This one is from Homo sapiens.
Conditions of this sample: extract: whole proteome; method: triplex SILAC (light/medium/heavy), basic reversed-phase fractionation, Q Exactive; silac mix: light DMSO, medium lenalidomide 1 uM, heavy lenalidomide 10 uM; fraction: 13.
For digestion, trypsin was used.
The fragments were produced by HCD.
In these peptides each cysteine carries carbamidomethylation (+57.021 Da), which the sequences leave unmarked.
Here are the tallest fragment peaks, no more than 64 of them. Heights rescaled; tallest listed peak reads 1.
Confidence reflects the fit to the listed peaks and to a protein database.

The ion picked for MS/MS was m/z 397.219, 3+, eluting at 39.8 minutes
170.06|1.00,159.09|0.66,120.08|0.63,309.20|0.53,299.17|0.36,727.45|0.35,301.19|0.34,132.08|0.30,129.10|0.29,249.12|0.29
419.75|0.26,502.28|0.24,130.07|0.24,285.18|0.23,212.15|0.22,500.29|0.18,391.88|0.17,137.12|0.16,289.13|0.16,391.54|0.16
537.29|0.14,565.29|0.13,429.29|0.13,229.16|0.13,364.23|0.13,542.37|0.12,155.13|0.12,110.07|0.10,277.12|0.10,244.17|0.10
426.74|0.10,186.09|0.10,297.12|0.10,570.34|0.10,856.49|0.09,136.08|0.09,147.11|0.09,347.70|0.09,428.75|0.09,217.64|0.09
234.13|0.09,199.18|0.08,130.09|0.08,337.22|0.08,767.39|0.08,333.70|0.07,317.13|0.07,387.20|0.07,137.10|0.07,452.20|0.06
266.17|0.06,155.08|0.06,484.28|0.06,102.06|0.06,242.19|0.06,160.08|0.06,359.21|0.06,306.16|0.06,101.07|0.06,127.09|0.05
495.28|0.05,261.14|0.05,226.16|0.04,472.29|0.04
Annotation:
147.11  y1
244.17  y2
301.19  y3
542.37  y5
727.45  y7
364.23  y7²⁺
856.49  y8
428.75  y8²⁺
502.28  y9²⁺
129.10  y1-H2O
130.09  y1-NH3
226.16  y2-H2O
419.75  y8-H2O²⁺
306.16  a2
391.54  precursor-NH3³⁺
299.17  int GQL
101.07  Q immonium
102.06  E immonium
120.08  F immonium
159.09  W immonium
391.88  precursor-NH3³⁺+i
Putative IDs:
  WFEGQLKGPK: 99%
Molecular formula: C57H84N14O14
Matched intensity: 42%
Cleavages seen: 7 of 9
From protein: Kelch domain-containing protein 4 (KLHDC4, Q8TBB5)
Order not shown by the fragments: G4-Q5, L6-K7